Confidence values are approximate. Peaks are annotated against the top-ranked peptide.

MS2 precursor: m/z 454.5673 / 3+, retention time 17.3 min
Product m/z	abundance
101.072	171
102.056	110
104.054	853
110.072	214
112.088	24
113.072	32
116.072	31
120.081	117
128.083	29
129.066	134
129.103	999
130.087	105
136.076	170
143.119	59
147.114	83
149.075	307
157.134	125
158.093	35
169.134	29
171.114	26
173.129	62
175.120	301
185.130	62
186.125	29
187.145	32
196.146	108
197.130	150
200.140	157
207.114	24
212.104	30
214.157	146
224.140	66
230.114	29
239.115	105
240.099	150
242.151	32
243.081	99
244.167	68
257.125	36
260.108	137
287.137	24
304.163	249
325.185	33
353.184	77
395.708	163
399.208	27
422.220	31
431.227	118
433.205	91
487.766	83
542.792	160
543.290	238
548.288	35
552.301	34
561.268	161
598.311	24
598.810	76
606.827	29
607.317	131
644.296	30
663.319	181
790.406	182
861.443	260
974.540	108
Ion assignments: 175.120 = y_1, 304.163 = y_2, 433.205 = y_3, 561.268 = y_4, 790.406 = y_6, 395.708 = y_6++, 861.443 = y_7, 431.227 = y_7++, 974.540 = y_8, 487.766 = y_8++, 260.108 = b_2, 158.093 = y_1-NH3, 287.137 = y_2-NH3, 644.296 = y_5-H2O, 422.220 = y_7-H2O++, 542.792 = y_9-H2O++, 543.290 = y_9-NH3++, 606.827 = y_10-H2O++, 607.317 = y_10-NH3++, 243.081 = b_2-NH3, 157.134 = internal-LA-CO, 185.130 = internal-LA, 200.140 = internal-AK, 212.104 = internal-TQ-H2O, 214.157 = internal-QL-CO, 230.114 = internal-TQ, 242.151 = internal-QL, 257.125 = internal-QQ, 101.072 = immonium Q, 102.056 = immonium E, 104.054 = immonium M, 112.088 = immonium R-NH3
Call: MQQLAKTQEER (0.99)
Chemical formula: C55H96N18O20S; Theoretical neutral mass: 1360.6769 Da; Precursor error: +2.3 ppm; Protein match: Heat shock protein 75 kDa, mitochondrial (TRAP1, Q12931); Protein positions: 624-634; Taxon: Homo sapiens; Stretches of unproven order: M1-Q2, K6-T7

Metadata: Sample: Homo sapiens. The sample: strain: HEK293T; material: mitochondrial lysate pull-down; treatment: bait: TRAP1 wild type. The proteins had been digested by trypsin. The mass spectrometer used was Q Exactive, with HCD as the fragmentation method.